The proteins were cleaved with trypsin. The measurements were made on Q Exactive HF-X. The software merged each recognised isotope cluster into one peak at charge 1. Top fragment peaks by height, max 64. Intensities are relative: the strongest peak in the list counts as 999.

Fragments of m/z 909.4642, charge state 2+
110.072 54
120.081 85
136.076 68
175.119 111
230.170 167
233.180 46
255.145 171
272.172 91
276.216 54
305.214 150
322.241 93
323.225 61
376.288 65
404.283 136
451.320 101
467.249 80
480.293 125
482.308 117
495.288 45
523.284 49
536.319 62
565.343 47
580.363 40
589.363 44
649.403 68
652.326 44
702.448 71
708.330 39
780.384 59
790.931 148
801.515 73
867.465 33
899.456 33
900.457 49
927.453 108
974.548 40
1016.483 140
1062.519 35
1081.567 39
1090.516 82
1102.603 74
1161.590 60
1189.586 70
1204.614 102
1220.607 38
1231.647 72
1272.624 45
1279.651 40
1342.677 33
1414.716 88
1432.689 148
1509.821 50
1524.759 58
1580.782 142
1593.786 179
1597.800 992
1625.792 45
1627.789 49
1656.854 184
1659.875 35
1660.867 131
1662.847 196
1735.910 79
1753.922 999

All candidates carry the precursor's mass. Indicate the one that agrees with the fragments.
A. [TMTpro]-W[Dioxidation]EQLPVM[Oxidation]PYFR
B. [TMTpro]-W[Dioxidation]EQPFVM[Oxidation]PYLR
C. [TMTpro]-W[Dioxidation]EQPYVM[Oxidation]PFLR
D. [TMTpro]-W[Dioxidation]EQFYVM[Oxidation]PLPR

[TMTpro]-W[Dioxidation]EQFYVM[Oxidation]PLPR, option D.

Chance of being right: 0.90
Peaks accounted for:
m/z 120.081: immonium F
m/z 136.076: immonium Y
m/z 175.119: y1
m/z 255.145: y2-NH3
m/z 272.172: y2
m/z 305.214: cleaved tag
m/z 482.308: y4
m/z 495.288: a1
m/z 523.284: b1
m/z 565.343: y5-CH4SO
m/z 652.326: b2
m/z 780.384: b3
m/z 899.456: a4
m/z 900.457: prec-H2O^2+
m/z 927.453: b4
m/z 974.548: y8-CH4SO
m/z 1062.519: a5
m/z 1090.516: b5
m/z 1102.603: y9-CH4SO
m/z 1161.590: a6
m/z 1189.586: b6
m/z 1231.647: y10-CH4SO
m/z 1272.624: b7-CH4SO
m/z 1625.792: b10-H2O